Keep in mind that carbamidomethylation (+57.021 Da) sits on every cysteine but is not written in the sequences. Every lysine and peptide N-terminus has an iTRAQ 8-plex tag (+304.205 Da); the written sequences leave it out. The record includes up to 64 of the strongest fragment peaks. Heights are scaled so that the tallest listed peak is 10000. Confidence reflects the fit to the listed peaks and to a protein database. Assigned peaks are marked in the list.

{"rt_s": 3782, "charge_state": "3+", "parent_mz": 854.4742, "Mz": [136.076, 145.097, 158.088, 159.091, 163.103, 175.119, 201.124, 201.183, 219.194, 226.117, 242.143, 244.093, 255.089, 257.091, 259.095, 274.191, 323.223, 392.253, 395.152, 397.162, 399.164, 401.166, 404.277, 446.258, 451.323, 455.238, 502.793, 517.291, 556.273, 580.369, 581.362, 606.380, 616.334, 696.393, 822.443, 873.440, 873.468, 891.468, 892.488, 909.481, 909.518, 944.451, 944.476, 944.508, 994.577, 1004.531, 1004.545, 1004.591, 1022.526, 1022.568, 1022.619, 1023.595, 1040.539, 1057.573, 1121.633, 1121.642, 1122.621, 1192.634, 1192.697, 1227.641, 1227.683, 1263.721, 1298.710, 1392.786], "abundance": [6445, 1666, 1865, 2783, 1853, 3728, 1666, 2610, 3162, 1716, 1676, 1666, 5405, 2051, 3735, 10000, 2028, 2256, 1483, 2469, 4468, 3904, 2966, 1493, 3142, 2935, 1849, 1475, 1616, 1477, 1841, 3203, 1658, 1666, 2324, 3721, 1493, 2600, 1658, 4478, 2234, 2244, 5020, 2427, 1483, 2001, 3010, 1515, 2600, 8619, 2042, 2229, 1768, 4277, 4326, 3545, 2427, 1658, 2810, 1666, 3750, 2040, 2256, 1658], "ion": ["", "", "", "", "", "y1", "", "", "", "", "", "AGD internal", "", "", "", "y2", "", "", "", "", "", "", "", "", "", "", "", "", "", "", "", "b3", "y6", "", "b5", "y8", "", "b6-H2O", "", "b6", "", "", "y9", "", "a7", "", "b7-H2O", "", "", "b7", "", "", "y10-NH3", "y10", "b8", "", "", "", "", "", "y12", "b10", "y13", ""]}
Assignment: STLTDSLVAAAGIIAQEVAGDVR, 99%
PTMs: only the fixed ones
Formula: C103[13C]7H189N30[15N]O38
Calculated monoisotopic mass: 2560.4015 Da
Mass error: -0.3 ppm
Cleavages seen: 13 of 22
Observed mass: 2560.401 Da
Order not shown by the fragments: S1-L3, T4-D5, G12-I13, Q16-E17, V18-D21

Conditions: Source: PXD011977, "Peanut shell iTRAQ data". Sample origin: Arachis hypogaea. Conditions of this sample: run type: fraction series; material: shell; extract: high-pH reversed-phase peptide fraction; itraq channels: mixed treatment conditions. Proteolysis: trypsin. Spectra were acquired on TripleTOF 5600.